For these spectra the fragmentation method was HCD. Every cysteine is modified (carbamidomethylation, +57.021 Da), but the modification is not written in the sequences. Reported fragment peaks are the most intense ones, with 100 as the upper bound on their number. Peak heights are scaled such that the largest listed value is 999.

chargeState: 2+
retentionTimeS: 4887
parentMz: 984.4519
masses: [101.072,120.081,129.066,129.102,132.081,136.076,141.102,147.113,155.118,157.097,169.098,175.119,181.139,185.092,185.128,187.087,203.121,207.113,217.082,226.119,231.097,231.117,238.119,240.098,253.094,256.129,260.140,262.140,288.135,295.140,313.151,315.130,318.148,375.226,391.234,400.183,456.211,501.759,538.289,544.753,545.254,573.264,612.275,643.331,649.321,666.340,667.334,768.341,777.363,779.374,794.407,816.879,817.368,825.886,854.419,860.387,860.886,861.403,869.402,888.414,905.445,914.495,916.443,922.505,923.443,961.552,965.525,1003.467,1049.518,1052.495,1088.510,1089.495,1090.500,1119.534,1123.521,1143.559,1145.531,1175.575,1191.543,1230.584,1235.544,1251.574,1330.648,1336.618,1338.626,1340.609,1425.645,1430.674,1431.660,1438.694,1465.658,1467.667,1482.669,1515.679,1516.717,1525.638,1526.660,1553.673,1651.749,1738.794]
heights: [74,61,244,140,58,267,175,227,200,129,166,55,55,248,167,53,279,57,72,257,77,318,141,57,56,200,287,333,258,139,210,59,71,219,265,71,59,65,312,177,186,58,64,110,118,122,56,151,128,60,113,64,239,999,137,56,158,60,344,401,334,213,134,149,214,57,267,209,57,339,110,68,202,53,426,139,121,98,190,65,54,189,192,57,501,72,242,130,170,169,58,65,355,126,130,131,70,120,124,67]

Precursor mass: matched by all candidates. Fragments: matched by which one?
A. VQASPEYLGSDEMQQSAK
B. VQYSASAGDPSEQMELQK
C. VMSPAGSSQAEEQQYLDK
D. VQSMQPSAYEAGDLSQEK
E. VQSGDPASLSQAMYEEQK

Which one? C, VMSPAGSSQAEEQQYLDK. Matches among the b and y ions: 1 for A, 2 for B, 18 for C, 1 for D and 1 for E.

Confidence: 0.99
Peaks accounted for:
  101.072 imm. Q
  129.066 int(AG)
  129.102 y1-H2O
  136.076 imm. Y
  141.102 int(PA-CO)
  147.113 y1
  157.097 int(SP-CO)
  169.098 int(PA)
  185.092 int(SP)
  203.121 a2
  226.119 int(PAG)
  231.117 b2
  238.119 int(SPA-H2O)
  256.129 int(SPA)
  262.140 y2
  313.151 int(SPAG)
  318.148 b3
  375.226 y3
  400.183 int(PAGSS)
  538.289 y4
  612.275 b7-H2O
  649.321 y5-NH3
  666.340 y5
  768.341 y14-H2O++
  777.363 y14++
  794.407 y6
  816.879 y15-H2O++
  817.368 y15-NH3++
  825.886 y15++
  860.387 y16-H2O++
  860.886 y16-NH3++
  869.402 y16++
  905.445 y7-H2O
  923.443 y7
  1052.495 y8
  1123.521 y9
  1251.574 y10
  1338.626 y11
  1425.645 y12
  1465.658 y13-NH3
  1482.669 y13